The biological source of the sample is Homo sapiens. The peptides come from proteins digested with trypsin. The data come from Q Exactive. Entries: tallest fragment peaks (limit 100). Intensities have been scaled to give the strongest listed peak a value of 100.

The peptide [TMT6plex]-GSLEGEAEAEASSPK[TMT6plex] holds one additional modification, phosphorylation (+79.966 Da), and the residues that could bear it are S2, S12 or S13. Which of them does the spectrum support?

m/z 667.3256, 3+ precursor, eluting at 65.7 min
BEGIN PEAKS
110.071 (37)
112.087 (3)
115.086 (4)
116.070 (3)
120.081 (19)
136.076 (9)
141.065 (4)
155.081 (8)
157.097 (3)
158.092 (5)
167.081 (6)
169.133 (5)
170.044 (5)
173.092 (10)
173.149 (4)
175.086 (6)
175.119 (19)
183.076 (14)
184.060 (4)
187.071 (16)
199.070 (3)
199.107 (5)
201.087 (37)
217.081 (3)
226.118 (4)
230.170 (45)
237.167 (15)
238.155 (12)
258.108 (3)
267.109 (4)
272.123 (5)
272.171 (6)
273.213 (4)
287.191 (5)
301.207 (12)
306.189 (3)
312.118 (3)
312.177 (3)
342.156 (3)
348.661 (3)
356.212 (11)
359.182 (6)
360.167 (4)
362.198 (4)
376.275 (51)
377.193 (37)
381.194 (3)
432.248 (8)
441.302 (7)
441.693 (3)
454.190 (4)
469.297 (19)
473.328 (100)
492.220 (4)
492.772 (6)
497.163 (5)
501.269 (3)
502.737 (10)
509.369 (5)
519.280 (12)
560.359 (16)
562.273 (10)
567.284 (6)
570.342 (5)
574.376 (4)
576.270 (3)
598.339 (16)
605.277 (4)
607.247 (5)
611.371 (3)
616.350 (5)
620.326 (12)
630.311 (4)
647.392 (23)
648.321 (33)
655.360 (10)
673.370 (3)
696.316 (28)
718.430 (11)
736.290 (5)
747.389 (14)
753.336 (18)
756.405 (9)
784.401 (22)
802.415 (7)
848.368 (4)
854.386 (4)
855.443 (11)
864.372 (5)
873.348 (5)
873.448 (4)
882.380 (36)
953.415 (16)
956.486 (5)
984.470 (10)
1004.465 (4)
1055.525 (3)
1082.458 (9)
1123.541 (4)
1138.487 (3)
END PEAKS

The site of modification is S2; the peptide is [TMT6plex]-GS[Phospho]LEGEAEAEASSPK[TMT6plex]. Supporting ion data: y4 at 647.392, b4 at 696.316 and b6 at 882.380. Fit: S2, not S12. For y4 at 647.392, b4 at 696.316 and b6 at 882.380, S2 gives a match and placement on S13 gives none.

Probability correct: 99%
Fragment annotation:
internal EA-CO	173.092
internal EA-H2O	183.076
internal EG	187.071
internal EA	201.087
tag ion	230.170
y2 2+	237.167
internal GEA	258.108
internal AEA	272.123
y3-NH3 2+	272.171
b1	287.191
b2-H3PO4	356.212
y1	376.275
b2	454.190
b3-H3PO4	469.297
y2	473.328
y3	560.359
b4-H3PO4	598.339
y4	647.392
b5-H3PO4	655.360
b4	696.316
y5	718.430
b5	753.336
b6-H3PO4	784.401
a6	854.386
b7-H3PO4	855.443
b6-H2O	864.372
b6	882.380
b7	953.415
b9-H3PO4	1055.525
b8	1082.458